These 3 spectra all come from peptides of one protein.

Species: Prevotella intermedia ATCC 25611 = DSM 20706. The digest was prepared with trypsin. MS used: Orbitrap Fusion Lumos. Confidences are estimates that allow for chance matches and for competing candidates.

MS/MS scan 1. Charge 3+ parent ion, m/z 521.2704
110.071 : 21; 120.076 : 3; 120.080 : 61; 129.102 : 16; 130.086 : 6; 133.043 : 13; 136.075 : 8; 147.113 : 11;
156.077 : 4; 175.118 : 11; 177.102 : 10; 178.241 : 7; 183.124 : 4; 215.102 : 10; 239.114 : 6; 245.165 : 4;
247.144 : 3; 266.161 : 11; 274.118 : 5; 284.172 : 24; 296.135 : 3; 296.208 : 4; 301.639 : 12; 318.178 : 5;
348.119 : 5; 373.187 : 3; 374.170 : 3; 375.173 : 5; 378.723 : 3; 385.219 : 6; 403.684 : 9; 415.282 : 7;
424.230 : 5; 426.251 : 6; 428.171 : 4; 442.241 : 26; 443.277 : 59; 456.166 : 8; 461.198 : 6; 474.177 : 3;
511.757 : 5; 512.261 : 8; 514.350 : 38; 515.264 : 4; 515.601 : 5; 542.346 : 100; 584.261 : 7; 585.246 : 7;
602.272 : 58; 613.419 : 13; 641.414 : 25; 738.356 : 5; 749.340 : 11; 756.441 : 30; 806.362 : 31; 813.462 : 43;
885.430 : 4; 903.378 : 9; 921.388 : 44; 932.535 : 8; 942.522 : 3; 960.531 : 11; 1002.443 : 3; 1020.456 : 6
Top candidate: (+26)-RLFVVDGFC(cam)GTHK
Certainty: 90%
Fragment ions:
110.07 immonium H
120.08 immonium F
129.10 y1-18
130.09 y1-17
133.04 immonium C(cam)
147.11 y1
183.12 b1
215.10 int VD
239.11 int TH
247.14 int FV
266.16 y2-18
284.17 y2
296.14 int GTH
296.21 b2
301.64 y5(2+)
375.17 y6(2+)
378.72 b6(2+)
385.22 y3
403.68 y7(2+)
415.28 a3
424.23 y4-18
426.25 b3-17
442.24 y4
443.28 b3
456.17 int C(cam)GTH
461.20 y8(2+)
514.35 a4
515.26 p-18(3+)
515.60 p-18(3+) iso1
542.35 b4
584.26 y5-18
585.25 y5-17
602.27 y5
613.42 a5
641.41 b5
749.34 y6
756.44 b6
806.36 y7
813.46 b7
903.38 y8-18
921.39 y8
932.54 a8
942.52 b8-18
960.53 b8
1002.44 y9-18
1020.46 y9

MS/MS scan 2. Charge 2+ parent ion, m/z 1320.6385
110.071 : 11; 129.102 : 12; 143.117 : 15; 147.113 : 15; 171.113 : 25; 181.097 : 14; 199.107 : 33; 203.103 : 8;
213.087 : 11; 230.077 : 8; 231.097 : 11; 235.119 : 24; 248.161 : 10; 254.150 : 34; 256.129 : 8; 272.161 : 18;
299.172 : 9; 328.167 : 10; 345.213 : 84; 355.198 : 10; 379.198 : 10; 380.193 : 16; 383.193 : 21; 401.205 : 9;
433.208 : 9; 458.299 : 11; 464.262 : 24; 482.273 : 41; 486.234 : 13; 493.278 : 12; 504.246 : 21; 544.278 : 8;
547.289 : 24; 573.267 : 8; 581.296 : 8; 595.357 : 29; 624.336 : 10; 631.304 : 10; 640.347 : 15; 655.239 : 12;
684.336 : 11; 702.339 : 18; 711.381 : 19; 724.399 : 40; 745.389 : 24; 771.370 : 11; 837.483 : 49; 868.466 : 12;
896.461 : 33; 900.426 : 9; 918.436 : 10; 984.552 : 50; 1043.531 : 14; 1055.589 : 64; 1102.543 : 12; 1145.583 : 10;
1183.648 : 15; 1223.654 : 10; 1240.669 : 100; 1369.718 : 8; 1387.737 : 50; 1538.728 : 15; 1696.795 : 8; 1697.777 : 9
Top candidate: GITEPTPTFSAC(triox)FGQAFLELHPTK
Certainty: 90%
Fragment ions:
110.07 immonium H
129.10 y1-18
143.12 a2
147.11 y1
171.11 b2
181.10 int PT-18
199.11 int PT
203.10 int TE-28
213.09 int TE-18
231.10 int TE
235.12 int HP
248.16 y2
254.15 b3-18
272.16 b3
345.21 y3
380.19 int ELH
383.19 b4-18
401.21 b4
433.21 int PTFS
464.26 y4-18
482.27 y4
493.28 int LELH
504.25 int PTFSA
544.28 int PTPTF
581.30 b6-18
595.36 y5
631.30 int PTPTFS
655.24 int PTFSAC(triox)
724.40 y6
837.48 y7
984.55 y8
1055.59 y9
1102.54 b11
1183.65 y10
1223.65 y11-17
1240.67 y11
1369.72 y12-18
1387.74 y12
1538.73 y13
1696.80 y15

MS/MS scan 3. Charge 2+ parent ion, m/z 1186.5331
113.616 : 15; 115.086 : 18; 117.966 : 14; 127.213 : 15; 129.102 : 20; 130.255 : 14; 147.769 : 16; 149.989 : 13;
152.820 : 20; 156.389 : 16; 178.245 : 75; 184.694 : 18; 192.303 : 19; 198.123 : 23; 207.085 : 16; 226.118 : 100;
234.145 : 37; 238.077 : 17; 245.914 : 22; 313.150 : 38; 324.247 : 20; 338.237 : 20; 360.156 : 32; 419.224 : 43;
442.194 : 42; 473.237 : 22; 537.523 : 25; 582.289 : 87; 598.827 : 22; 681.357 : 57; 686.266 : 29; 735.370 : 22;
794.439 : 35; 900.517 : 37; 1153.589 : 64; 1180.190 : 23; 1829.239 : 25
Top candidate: PQSEEDFEQEPDFIVYNASK
Certainty: 99%
Fragment ions:
129.10 y1-18
198.12 a2
226.12 b2
234.15 y2
313.15 b3
360.16 int PDF
419.22 y4
442.19 b4
473.24 int PDFI
582.29 y5
681.36 y6
686.27 b6
735.37 int PDFIVY
794.44 y7
1153.59 y10

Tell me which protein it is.
Phosphoenolpyruvate carboxykinase (ATP) (pckA, A0A2D3L7E1).

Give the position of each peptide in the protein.
RLFVVDGFCGTHK (113-125), PQSEEDFEQEPDFIVYNASK (151-170), GITEPTPTFSACFGQAFLELHPTK (394-417).

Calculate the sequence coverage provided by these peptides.
Sequence coverage: 57/537 residues, 11%.